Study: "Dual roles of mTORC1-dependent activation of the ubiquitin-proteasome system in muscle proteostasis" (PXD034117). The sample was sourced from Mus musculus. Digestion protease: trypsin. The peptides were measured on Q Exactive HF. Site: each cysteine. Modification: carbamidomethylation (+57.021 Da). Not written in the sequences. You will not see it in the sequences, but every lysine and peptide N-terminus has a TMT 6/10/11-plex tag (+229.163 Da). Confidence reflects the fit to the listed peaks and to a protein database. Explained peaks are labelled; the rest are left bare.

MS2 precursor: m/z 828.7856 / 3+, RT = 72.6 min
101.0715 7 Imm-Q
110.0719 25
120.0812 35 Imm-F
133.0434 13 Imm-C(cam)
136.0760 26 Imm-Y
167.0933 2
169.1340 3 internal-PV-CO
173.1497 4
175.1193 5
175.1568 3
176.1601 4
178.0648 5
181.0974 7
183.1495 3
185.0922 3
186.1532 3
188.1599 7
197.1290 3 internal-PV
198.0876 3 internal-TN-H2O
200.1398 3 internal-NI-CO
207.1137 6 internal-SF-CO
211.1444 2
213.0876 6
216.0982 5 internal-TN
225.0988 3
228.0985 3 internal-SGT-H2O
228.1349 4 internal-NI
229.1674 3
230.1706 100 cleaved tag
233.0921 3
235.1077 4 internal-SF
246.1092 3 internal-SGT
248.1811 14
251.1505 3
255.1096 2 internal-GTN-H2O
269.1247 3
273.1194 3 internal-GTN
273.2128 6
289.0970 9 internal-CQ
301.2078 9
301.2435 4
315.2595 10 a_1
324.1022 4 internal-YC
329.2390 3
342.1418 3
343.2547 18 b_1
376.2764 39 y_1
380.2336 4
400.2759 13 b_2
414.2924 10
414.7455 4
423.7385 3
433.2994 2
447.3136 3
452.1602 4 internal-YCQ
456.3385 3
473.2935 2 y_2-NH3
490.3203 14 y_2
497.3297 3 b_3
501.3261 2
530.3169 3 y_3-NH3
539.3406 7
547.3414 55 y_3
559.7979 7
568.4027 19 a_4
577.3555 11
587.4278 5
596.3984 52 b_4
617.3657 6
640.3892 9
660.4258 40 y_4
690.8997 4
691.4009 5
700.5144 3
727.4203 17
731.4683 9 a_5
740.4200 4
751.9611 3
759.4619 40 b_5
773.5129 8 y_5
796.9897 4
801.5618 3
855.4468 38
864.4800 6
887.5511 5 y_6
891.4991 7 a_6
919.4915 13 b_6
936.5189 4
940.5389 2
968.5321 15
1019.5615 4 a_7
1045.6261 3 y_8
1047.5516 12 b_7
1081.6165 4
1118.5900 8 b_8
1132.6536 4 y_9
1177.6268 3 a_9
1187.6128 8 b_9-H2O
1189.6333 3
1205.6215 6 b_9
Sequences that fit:
#1 LGPVYCQASFSGTNIIGNK - secure, 99%
Elemental formula: C105[13C]8H180N26[15N]2O32S
Monoisotopic mass: 2483.3248 Da
Matched intensity: 66%
Backbone bonds with an ion: 17 of 18
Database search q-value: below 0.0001
Neutral mass: 2483.335 Da
Order not shown by the fragments: G12-T13